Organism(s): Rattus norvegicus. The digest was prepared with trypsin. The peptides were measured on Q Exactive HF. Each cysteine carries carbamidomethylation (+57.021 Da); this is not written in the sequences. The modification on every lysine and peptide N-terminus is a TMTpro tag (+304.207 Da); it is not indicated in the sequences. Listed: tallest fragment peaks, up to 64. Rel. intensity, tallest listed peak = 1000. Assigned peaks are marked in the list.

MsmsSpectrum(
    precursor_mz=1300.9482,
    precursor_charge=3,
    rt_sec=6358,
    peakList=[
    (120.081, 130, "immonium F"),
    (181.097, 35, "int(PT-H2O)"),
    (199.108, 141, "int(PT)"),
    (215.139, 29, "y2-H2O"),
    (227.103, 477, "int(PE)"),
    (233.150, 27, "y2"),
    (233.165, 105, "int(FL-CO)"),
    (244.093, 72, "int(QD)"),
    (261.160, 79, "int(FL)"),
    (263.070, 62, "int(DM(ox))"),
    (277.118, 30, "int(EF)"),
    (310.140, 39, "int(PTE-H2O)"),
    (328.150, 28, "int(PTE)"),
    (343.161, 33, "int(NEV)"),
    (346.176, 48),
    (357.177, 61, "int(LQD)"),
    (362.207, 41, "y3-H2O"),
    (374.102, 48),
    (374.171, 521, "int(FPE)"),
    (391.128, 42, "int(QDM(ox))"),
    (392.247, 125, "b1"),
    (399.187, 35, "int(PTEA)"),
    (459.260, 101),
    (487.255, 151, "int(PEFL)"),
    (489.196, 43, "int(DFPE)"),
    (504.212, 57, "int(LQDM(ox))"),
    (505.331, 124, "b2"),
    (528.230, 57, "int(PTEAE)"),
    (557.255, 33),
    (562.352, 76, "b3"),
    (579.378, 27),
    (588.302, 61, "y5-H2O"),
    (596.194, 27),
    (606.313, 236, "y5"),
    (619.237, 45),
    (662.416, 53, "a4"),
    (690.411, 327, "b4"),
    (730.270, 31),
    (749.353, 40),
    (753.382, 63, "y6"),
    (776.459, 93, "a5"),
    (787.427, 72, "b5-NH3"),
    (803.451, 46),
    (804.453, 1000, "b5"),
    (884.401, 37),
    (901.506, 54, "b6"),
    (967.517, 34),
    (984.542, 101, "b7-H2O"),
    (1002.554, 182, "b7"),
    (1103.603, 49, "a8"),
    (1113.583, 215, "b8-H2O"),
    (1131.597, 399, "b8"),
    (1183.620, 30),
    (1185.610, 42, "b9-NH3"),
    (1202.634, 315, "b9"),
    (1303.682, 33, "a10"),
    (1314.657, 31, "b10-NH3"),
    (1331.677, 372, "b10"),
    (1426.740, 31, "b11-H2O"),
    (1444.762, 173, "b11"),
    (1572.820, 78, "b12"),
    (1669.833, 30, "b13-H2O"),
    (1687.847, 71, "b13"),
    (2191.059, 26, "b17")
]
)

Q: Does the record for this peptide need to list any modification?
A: Yes, the peptide has oxidation on M14.

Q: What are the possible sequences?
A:
- SLGQNPTEAELQDM(ox)INEVDADGNGTIDFPEFLT (very high, 99%)

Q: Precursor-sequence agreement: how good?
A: +0.2 ppm, based on a calculated m/z of 1300.9479.

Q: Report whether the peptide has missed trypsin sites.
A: There are none.